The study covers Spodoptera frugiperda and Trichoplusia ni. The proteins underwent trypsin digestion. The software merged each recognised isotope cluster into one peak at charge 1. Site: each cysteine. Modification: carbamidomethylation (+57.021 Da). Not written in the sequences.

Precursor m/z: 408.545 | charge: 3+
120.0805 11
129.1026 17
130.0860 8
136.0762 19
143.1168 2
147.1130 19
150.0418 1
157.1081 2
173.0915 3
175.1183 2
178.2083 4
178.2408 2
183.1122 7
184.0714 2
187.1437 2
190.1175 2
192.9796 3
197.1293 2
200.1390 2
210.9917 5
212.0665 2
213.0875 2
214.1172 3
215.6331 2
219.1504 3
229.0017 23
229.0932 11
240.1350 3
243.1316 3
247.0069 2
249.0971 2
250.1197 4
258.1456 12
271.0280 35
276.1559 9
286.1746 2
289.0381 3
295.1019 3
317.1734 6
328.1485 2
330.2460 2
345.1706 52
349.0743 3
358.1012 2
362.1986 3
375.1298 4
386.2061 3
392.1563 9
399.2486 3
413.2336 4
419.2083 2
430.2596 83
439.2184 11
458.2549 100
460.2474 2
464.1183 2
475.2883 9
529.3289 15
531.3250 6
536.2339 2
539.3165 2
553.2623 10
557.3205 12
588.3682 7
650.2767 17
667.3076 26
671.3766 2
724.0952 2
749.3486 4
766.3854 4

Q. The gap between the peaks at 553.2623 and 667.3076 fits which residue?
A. A residue mass of 114.0429, that of asparagine (N), matches the observed gap of 114.0453.

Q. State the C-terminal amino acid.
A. Lysine [K].

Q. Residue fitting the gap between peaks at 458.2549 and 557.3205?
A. Taking the difference yields 99.0656, in agreement with valine (V), residue mass 99.0684.

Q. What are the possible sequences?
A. RMGIVNNYEK [99%]

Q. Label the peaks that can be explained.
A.
mz,ion
129.1026,y1-H2O
130.0860,y1-NH3
136.0762,Imm-Y
147.1130,y1
173.0915,b3++
214.1172,VN internal
229.0932,NN internal
258.1456,y2-H2O
276.1559,y2
317.1734,a3
328.1485,b3-NH3
345.1706,b3
392.1563,NNY internal
430.2596,a4
439.2184,y3
458.2549,b4
529.3289,a5
536.2339,y4-NH3
539.3165,b5-H2O
553.2623,y4
557.3205,b5
650.2767,y5-NH3
667.3076,y5
671.3766,b6
749.3486,y6-NH3
766.3854,y6